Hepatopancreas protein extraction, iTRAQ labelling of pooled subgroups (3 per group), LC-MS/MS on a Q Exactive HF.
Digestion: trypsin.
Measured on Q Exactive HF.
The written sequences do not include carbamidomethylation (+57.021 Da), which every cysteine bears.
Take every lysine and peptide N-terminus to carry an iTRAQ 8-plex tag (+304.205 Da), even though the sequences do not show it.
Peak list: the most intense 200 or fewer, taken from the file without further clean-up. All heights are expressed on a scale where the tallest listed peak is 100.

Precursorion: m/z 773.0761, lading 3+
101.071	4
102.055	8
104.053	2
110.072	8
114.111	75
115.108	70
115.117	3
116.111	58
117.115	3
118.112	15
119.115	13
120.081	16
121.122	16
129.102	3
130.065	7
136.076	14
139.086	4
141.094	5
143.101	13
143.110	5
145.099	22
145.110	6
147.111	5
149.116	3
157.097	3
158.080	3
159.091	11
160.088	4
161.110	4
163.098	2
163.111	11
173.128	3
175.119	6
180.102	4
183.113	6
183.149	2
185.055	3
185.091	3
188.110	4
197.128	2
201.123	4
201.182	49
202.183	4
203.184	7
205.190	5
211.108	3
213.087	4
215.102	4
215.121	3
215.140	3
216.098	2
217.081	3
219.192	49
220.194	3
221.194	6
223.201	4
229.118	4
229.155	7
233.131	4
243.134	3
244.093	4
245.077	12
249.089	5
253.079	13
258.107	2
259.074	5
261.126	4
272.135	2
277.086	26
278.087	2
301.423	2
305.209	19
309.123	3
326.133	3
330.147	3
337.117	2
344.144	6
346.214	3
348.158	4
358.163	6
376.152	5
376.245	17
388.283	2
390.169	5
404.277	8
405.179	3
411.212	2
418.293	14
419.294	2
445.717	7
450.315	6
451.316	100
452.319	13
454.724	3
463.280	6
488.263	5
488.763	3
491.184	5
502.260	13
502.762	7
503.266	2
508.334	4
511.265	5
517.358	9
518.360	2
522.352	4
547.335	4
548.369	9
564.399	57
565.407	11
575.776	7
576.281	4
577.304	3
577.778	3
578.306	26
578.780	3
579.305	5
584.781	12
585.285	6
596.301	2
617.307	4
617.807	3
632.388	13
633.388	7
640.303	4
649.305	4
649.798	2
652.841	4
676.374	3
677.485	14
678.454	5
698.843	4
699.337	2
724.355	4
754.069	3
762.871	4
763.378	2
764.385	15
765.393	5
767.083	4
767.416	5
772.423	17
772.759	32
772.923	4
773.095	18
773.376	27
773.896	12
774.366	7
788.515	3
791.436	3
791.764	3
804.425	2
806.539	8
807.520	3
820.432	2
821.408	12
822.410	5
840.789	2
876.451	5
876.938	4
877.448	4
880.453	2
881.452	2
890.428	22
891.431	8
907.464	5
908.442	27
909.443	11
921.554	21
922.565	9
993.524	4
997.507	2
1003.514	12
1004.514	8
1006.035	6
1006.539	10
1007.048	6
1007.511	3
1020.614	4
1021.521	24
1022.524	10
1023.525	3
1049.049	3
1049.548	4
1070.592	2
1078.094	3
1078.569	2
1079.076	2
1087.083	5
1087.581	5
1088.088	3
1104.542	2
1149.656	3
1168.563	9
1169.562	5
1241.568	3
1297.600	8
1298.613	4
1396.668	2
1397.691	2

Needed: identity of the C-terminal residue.
Lysine (K).

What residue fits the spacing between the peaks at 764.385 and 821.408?
Peak-to-peak difference 57.023; matches glycine (G), residue mass 57.021.

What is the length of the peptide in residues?
15 residues long.

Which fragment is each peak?
y1	451.316
tag reporter	114.111
tag reporter	115.108
tag reporter	116.111
y2	564.399
b6	908.442
b3	578.306
b7	1021.521
b6-H2O	890.428
y5	921.554
cleaved tag	305.209
b1	376.245
tag reporter	121.122
b4	764.385
tag reporter	118.112
y3	677.485
y1 M+1	452.319
tag reporter	119.115
b5	821.408
b7-H2O	1003.514
y2 M+1	565.407
W immonium	159.091
b6 M+1	909.443
b7 M+1	1022.524
b8	1168.563
y5 M+1	922.565
b9	1297.600
E immonium	102.055
b7-H2O M+1	1004.514
b6-H2O M+1	891.431
internal DEL	358.163
b2	463.280
internal EVD	344.144
b5 M+1	822.410
b8 M+1	1169.562
internal M(+15.99)EV	376.152
b4 M+1	765.393
b3 M+1	579.305
internal LM(+15.99)E	390.169
a7	993.524
y6	1020.614
b9 M+1	1298.613
internal SLM(+15.99)	348.158
y7	1149.656
b7 M+2	1023.525
y4-H2O	788.515
tag reporter	115.117
internal EVD-H2O	326.133
internal GSLM(+15.99)	405.179
tag reporter	117.115
internal SLM(+15.99)-H2O	330.147
M immonium	104.053
b10	1396.668

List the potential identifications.
ASDWGSLM(+15.99)EVDELIK, probability 99%